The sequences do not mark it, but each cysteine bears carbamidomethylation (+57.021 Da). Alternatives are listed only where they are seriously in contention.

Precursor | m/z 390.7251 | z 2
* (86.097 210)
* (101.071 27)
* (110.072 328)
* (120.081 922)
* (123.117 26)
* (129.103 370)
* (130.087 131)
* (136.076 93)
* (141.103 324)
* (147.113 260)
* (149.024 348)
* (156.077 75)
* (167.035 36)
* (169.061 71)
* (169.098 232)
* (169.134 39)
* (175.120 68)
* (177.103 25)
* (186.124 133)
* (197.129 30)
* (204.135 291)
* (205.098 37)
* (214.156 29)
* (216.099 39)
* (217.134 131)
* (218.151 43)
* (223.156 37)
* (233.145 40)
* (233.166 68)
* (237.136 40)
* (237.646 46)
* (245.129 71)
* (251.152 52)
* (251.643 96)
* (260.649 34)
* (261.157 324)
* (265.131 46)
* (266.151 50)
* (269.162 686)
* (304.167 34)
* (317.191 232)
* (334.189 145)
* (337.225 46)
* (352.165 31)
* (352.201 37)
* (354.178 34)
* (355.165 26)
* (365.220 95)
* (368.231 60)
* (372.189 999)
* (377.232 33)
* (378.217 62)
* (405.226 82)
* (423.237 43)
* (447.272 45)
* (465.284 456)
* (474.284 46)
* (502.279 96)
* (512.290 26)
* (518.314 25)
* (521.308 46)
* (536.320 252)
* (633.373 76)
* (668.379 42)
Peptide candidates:
1. FPAPVHI (confidence 98%)
Modifications: none; Elemental formula: C39H57N9O8; Backbone bonds with an ion: 5 of 6; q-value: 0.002; From protein: Serum amyloid P-component (APCS, P02743); Position in protein: 107-113; Species: Homo sapiens
Identified fragments: 86.10 -> imm. L/I, 110.07 -> imm. H, 120.08 -> imm. F, 217.13 -> a2, 233.15 -> y4(2+), 245.13 -> b2, 251.15 -> y2-H2O, 266.15 -> int. PAP, 269.16 -> y2, 317.19 -> y6(2+), 334.19 -> int. PVH, 365.22 -> int. PAPV, 368.23 -> y3, 405.23 -> int. APVH, 447.27 -> y4-H2O, 465.28 -> y4, 502.28 -> int. PAPVH, 512.29 -> b5, 536.32 -> y5, 633.37 -> y6

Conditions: Origin (species): Homo sapiens. The protease used was trypsin. Measured on Orbitrap Fusion Lumos (HCD).